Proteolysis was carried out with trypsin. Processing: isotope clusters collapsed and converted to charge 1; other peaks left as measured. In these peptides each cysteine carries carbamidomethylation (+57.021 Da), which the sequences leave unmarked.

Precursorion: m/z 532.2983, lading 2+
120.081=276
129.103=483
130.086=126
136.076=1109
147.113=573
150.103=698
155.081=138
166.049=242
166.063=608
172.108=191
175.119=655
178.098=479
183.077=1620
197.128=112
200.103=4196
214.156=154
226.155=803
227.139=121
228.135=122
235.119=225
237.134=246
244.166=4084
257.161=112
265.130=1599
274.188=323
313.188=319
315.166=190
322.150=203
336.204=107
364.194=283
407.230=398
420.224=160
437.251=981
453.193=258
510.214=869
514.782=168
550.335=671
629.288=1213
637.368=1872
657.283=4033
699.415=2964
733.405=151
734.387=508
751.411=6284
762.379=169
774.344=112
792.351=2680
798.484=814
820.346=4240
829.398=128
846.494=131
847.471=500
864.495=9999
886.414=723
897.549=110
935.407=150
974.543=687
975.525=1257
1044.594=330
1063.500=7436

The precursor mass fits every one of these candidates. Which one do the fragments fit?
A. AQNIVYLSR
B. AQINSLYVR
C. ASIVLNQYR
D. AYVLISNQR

Answer B: AQINSLYVR. How many b and y ions does each candidate match? 4 for A, 9 for B, 1 for C and 1 for D.

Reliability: 99%
Ions assigned: 864.495 y(7); 751.411 y(6); 200.103 b(2); 637.368 y(5); 183.077 b(2)-NH3; 975.525 y(8)-NH3; 136.076 imm Y; 437.251 y(3); 974.543 y(8)-H2O; 550.335 y(4); 175.119 y(1); 734.387 y(6)-NH3; 847.471 y(7)-NH3; 274.188 y(2); 313.188 b(3); 172.108 a(2); 315.166 int(INS); 420.224 y(3)-NH3; 733.405 y(6)-H2O; 228.135 int(IN); 257.161 y(2)-NH3